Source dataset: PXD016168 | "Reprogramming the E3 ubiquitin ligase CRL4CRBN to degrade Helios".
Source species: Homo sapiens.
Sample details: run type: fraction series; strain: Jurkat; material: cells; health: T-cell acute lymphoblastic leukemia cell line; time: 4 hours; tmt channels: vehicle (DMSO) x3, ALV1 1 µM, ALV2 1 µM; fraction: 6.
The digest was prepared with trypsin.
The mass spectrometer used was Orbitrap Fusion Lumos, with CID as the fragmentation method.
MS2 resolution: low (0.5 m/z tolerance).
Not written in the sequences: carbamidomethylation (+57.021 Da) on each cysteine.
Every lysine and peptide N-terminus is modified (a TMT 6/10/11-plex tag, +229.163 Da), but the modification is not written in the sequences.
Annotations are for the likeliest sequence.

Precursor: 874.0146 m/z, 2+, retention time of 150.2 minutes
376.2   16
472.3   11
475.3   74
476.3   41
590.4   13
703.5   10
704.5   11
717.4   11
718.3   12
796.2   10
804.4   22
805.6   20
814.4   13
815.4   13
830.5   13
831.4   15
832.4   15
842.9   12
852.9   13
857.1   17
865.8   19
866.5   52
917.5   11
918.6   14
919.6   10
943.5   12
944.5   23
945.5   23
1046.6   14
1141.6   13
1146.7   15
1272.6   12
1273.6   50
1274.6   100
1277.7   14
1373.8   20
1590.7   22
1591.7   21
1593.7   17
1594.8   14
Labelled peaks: 376.2 y1, 472.3 b2, 475.3 y2, 590.4 y3, 703.5 y4, 717.4 b4, 804.4 y5, 830.5 b5, 917.5 y6, 943.5 b6, 1272.6 b9
Sequence: NQMNLLTLDVK
Estimated probability: 99%
Mods: only the fixed ones
Molecular formula: C71[13C]8H137N17[15N]2O22S
Precursor mass error: +1.8 ppm
Explained intensity: 24%
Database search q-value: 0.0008
Organism: Homo sapiens
Observed mass: 1746.015 Da